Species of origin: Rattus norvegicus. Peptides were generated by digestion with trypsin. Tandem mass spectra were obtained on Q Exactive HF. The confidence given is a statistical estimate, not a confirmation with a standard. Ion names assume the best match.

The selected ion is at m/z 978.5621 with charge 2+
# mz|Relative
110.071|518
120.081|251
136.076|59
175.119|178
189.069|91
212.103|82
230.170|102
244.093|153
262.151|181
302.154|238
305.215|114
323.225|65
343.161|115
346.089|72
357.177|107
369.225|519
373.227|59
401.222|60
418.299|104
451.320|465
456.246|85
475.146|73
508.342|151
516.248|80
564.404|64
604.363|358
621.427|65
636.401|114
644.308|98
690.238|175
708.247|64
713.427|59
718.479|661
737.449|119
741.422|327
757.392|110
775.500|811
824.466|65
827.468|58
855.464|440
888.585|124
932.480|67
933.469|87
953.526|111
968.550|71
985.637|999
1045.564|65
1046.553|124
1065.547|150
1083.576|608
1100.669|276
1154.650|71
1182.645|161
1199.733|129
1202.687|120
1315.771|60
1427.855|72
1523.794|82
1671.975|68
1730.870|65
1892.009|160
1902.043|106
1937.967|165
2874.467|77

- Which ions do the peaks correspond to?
  y1 (451.320), y2 (564.404), y3 (621.427), y4 (718.479), y5 (775.500), y6 (888.585), y7 (985.637), y8 (1100.669), y9 (1199.733), b2 (189.069), b3 (302.154), b4 (401.222), b5 (516.248), b6 (644.308), b7 (757.392), a4 (373.227), internal-GPG (212.103), internal-VDQ (343.161), internal-DQL (357.177), internal-LVDQ (456.246), intact tag (305.215)

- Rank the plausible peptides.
  MGLVDQLVDPLGPGIK[TMTpro] (confidence 99%)